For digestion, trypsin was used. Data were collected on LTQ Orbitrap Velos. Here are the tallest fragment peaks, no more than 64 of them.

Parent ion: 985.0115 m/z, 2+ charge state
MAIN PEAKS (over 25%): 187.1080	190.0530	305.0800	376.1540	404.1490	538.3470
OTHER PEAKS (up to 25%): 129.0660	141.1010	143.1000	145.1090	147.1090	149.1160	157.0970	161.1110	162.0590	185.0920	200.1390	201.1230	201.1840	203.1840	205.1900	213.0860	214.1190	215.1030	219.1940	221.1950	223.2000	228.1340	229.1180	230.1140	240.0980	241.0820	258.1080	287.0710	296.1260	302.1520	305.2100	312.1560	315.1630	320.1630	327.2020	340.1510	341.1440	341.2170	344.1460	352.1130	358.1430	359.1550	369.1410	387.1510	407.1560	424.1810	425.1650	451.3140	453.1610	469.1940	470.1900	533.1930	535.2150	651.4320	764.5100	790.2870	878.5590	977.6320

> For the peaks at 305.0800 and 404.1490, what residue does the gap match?
The match is valine (V): gap 99.0690, residue mass 99.0684.

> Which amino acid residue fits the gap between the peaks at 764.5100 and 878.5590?
The gap comes to 114.0490. The residue that fits is asparagine (N), residue mass 114.0429.

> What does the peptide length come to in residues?
A total of 14 residues.

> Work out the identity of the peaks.
* 190.0530 = b1
* 305.0800 = b2
* 538.3470 = y2
* 376.1540 = a3
* 404.1490 = b3
* 187.1080 = int DV-CO
* 451.3140 = y1
* 258.1080 = int EQ
* 241.0820 = b2-CH4SO
* 651.4320 = y3
* 240.0980 = int EQ-H2O
* 215.1030 = int DV
* 878.5590 = y5
* 344.1460 = int DVE
* 533.1930 = b4
* 228.1340 = int NL
* 764.5100 = y4
* 305.2100 = intact tag
* 229.1180 = int VE
* 341.1440 = int QET-H2O
* 340.1510 = b3-CH4SO
* 214.1190 = int VN
* 387.1510 = int EQE
* 200.1390 = int NL-CO
* 977.6320 = y6
* 369.1410 = int EQE-H2O
* 315.1630 = int TVN
* 790.2870 = b6
* 162.0590 = a1
* 469.1940 = b4-CH4SO
* 287.0710 = b2-H2O
* 230.1140 = int EQ-CO
* 327.2020 = int VNL
* 359.1550 = int QET
* 341.2170 = int NLI
* 201.1230 = int TV

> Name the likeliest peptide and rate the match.
[Acetyl]-M[Oxidation]DVEQETTVNLISK[iTRAQ8plex] - high, 99%

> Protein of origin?
Uncharacterized protein (Skp1_1, B7FNR9), residues 2 to 15.

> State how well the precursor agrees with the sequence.
That is an error of +2.9 ppm, since the calculated m/z is 985.0087.